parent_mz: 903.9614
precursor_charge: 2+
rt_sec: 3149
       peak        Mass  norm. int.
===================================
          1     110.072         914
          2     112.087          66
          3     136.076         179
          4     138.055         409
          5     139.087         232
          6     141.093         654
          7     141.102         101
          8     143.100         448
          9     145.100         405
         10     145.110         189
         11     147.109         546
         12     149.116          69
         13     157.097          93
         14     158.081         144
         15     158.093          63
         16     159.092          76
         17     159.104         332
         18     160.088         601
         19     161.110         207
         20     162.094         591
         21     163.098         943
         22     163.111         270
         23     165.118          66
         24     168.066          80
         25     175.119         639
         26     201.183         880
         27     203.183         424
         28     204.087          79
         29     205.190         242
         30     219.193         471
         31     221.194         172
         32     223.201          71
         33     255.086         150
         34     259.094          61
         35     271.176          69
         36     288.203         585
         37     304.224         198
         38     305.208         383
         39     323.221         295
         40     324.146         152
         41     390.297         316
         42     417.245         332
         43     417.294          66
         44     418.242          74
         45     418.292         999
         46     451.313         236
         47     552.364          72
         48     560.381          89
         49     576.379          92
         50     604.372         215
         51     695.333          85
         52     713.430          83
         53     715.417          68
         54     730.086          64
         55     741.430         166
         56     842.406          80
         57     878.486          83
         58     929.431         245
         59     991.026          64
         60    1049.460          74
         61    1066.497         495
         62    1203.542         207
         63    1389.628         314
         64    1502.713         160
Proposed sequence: (itraq8)-IWHHSFYN(deam)ELR
Match probability: 0.95
Lower-ranked matches: none
Modifications: an iTRAQ 8-plex tag on the N-terminus and deamidation on N8
Calculated monoisotopic mass: 1805.9156 Da
Precursor mass error: -4.1 ppm
Explained intensity: 38%
Observed mass: 1805.908 Da
Order taken from the database: Y7-N8
Matched peaks: 175.119 y1, 288.203 y2, 417.245 y3, 695.333 y5, 842.406 y6, 929.431 y7, 1066.497 y8, 1203.542 y9, 1389.628 y10, 418.292 b1, 604.372 b2, 741.430 b3, 878.486 b4, 158.093 y1-NH3, 271.176 y2-NH3, 1049.460 y8-NH3, 1502.713 b9-NH3, 390.297 a1, 576.379 a2, 713.430 a3, 110.072 immonium H, 112.087 immonium R-NH3, 136.076 immonium Y, 159.092 immonium W

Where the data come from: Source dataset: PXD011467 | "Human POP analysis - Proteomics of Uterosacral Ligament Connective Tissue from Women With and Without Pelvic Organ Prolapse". Sample: Homo sapiens. Recorded for this sample: material: uterosacral ligament connective tissue. Protease: trypsin. Instrument for these spectra: Q Exactive.